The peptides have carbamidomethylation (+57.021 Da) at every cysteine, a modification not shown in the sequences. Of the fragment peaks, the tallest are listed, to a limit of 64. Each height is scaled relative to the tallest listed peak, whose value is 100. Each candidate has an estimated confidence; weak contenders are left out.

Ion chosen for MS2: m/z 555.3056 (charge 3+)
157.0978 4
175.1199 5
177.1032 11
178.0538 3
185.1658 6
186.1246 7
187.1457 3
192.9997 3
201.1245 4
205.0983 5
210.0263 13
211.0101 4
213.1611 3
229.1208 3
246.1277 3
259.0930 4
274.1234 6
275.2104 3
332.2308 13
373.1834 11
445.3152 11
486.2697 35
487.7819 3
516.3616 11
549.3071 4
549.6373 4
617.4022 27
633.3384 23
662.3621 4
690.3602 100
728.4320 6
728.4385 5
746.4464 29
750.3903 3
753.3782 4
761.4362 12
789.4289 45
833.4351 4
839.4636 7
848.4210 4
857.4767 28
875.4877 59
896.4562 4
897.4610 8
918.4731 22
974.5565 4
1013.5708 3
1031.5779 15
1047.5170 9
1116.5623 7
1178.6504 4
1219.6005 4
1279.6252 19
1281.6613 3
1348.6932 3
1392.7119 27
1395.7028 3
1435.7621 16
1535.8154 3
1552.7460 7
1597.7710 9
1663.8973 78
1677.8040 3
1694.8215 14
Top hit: RTDIFGVEETAIGKK
Confidence: 99%
Mods: none
Calculated monoisotopic mass: 1662.8941 Da
Error: +0.5 ppm
Share of listed intensity explained: 64%
Bonds covered: 10 of 14
Precursor neutral mass: 1662.895 Da
Fragment matches:
690.3602,b6
875.4877,y8
789.4289,b7
486.2697,b4
746.4464,y7
857.4767,y8-H2O
617.4022,y6
633.3384,b5
918.4731,b8
1031.5779,y10
332.2308,y3
761.4362,a7
445.3152,y4
373.1834,b3
177.1032,int FG-CO
1047.5170,b9
186.1246,int GK
728.4320,y7-H2O
205.0983,int FG
1219.6005,b11
974.5565,y9
1178.6504,y11
201.1245,int DI-CO
662.3621,a6
549.6373,prec-NH3^3+
157.0978,int GV
259.0930,int EE
549.3071,prec-H2O^3+
487.7819,y9^2+
1013.5708,y10-H2O
275.2104,y2
229.1208,int DI

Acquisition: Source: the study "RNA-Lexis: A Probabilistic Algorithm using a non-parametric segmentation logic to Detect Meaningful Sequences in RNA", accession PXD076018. The sample under study is from Homo sapiens. For digestion, trypsin was used. The mass spectrometer was Orbitrap Exploris 480. Processing: isotope clusters collapsed and converted to charge 1; other peaks left as measured.